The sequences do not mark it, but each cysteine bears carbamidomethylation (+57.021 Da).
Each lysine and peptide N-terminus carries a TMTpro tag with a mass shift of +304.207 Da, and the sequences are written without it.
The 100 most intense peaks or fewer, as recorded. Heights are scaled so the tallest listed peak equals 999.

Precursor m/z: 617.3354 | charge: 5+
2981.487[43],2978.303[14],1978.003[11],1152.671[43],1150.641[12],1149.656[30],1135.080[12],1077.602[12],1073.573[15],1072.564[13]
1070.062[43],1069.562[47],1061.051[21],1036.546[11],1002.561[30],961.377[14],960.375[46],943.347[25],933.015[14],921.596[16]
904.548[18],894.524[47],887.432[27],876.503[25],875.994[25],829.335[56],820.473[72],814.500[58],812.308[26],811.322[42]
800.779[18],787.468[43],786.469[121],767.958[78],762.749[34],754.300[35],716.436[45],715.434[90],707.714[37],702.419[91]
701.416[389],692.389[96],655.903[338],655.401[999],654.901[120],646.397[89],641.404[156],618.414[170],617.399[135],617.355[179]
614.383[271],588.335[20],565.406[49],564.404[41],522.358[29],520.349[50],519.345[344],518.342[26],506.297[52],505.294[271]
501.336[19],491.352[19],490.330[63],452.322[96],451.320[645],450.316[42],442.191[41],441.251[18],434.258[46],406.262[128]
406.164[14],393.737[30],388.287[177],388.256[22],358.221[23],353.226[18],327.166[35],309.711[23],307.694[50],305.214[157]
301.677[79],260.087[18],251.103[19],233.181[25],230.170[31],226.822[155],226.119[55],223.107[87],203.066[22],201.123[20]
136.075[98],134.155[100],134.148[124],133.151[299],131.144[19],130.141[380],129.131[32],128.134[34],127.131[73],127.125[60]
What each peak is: y1 +K at 451.32, y2 +Y at 614.38, y2(2+) at 307.69, y3 +S at 701.42, y4 +I at 814.50, y6 +GM at 1002.56, y13(2+) at 887.43, b1 +T at 406.26, b2 +I at 519.35, b5 +VSD at 820.47, b7(2+) +GK at 655.40, b9(2+) +PQ at 767.96, b11(2+) +TD at 875.99, b12(2+) +N at 933.02, b15(2+) +DTG at 1069.56, b16(2+) +M at 1135.08, b2-H2O at 501.34, b7-H2O(2+) at 646.40, b15-NH3(2+) at 1061.05, a2 at 491.35, IS internal at 201.12, SD internal at 203.07, SY-CO internal at 223.11, PQ internal at 226.12, SY internal at 251.10, SDG internal at 260.09, PQT internal at 327.17, PQTD internal at 442.19, GK internal at 490.33, SDGK internal at 692.39, imm Y at 136.08, intact tag at 305.21, reporter ion at 127.13, reporter ion at 127.13, reporter ion at 128.13, reporter ion at 129.13, reporter ion at 130.14, reporter ion at 131.14, reporter ion at 133.15, reporter ion at 134.15, reporter ion at 134.16, y1+i at 452.32, b2+i at 520.35, b7(2+)+i at 655.90, y3+i at 702.42, b11(2+)+i at 876.50, b15(2+)+i at 1070.06
Match: TIVSDGKPQTDNDTGMISYK
Confidence in the match: 0.99
Mods: only the fixed ones; Calculated monoisotopic mass: 3081.6474 Da; Explained intensity: 67%; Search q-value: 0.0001; Measured neutral mass: 3081.641 Da

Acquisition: The peptides come from proteins digested with trypsin. Instrument for these spectra: Orbitrap Fusion Lumos.